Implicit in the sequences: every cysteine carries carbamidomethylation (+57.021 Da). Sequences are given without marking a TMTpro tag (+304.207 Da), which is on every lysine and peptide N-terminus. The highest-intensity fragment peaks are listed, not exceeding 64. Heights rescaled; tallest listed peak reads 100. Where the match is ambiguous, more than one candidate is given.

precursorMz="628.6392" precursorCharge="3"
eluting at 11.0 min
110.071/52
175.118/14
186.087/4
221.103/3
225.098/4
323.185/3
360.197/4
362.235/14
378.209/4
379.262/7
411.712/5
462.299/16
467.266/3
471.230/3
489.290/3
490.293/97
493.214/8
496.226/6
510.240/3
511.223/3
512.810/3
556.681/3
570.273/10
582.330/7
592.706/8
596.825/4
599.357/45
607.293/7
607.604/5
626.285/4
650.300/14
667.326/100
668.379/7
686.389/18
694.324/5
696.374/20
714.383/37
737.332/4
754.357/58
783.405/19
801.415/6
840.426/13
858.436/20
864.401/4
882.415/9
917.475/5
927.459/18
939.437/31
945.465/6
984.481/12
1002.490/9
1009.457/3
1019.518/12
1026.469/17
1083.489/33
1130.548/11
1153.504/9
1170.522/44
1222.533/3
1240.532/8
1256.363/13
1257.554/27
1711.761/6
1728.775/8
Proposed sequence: GQHSSGSGQSPGH[Oxidation]GQR
Confidence in the match: 45%
Close rivals: GQHSSGSGQSP[Oxidation]GHGQR (25%); another sequence or form (30%)
The site of the modification is ambiguous.
Neutral mass: 1882.896 Da
Fragment annotation, taking the likeliest candidate:
ion	m/z
Imm-H	110.071
y1	175.118
internal-GQ	186.087
internal-HS	225.098
y3	360.197
b1	362.235
a2	462.299
b2	490.293
internal-PGH[Oxidation]GQ	493.214
y4-NH3	496.226
y5	570.273
a3	599.357
y6-NH3	650.300
y6	667.326
a4	686.389
b4-H2O	696.374
b4	714.383
y7-NH3	737.332
y7	754.357
b5-H2O	783.405
b5	801.415
b6-H2O	840.426
b6	858.436
y8-H2O	864.401
y8	882.415
a7	917.475
b7-H2O	927.459
y9	939.437
b7	945.465
b8-H2O	984.481
b8	1002.490
y10	1026.469
y11	1083.489
b9	1130.548
y12-NH3	1153.504
y12	1170.522
y13-NH3	1240.532
y13	1257.554

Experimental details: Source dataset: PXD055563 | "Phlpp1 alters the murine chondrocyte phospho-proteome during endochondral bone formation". Taxon: Mus musculus. Sample conditions: material: chondrocytes; extract: total protein (unenriched); fraction: 02. For digestion, trypsin was used. Data acquired on Orbitrap Fusion Lumos.